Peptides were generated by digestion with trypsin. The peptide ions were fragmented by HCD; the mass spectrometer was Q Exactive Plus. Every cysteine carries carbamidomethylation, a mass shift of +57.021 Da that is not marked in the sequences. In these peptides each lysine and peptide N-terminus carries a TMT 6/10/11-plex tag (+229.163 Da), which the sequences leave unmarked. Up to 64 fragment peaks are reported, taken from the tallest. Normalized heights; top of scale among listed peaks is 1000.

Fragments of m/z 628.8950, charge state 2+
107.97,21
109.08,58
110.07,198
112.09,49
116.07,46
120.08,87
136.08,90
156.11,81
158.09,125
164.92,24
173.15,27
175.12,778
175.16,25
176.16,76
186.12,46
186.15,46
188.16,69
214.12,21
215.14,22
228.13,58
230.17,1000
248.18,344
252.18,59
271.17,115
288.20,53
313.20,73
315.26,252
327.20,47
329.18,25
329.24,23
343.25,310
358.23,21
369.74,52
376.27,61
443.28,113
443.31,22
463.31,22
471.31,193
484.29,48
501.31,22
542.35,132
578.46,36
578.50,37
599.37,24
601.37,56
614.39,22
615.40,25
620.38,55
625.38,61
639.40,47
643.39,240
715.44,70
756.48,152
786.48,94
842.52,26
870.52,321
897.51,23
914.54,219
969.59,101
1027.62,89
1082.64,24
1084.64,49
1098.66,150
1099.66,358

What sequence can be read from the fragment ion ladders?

With m/z 628.8950 and charge 2+, the precursor has a neutral mass of 1255.775 Da.

y series, reading in from the C-terminus, initial value water plus a proton (19.018):
y1 175.12: +156.10 = R
y2 288.20: +113.08 = L/I
y4 501.31: +213.11 = a gap that fits G + R, or N + V (order open)
y5 614.39: +113.08 = L/I
y6 715.44: +101.05 = T
y7 786.48: +71.04 = A
y8 914.54: +128.06 = Q
Delta (MH+ - last y): 342.24 = L/I with the terminal +229.16

The b series is read from the N-terminus and starts from a proton (1.007):
b1 343.25: +342.24 = L/I with the terminal +229.16
b2 471.31: +128.06 = Q
b3 542.35: +71.04 = A
b4 643.39: +101.04 = T
b5 756.48: +113.09 = L/I
b6 870.52: +114.04 = N
b7 969.59: +99.07 = V
Last b ion to whole peptide (MH+, less water): 269.18 = a gap that fits L/I + R (order open)

matched_peptide = LQATLNVLR; calculated_mass = 1255.782 Da. These steps cannot tell L from I.

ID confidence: 0.99
Peak identities:
175.12 y1
288.20 y2
501.31 y4
614.39 y5
715.44 y6
358.23 y6^2+
786.48 y7
914.54 y8
343.25 b1
471.31 b2
542.35 b3
643.39 b4
756.48 b5
870.52 b6
969.59 b7
158.09 y1-NH3
271.17 y2-NH3
484.29 y4-NH3
897.51 y8-NH3
625.38 b4-H2O
315.26 a1
443.31 a2
615.40 a4
842.52 a6
620.38 prec-NH3^2+
186.12 NV-CO internal
214.12 NV internal
215.14 TL internal
228.13 LN internal
327.20 LNV internal
329.18 TLN internal
112.09 R-NH3 immonium
230.17 intact tag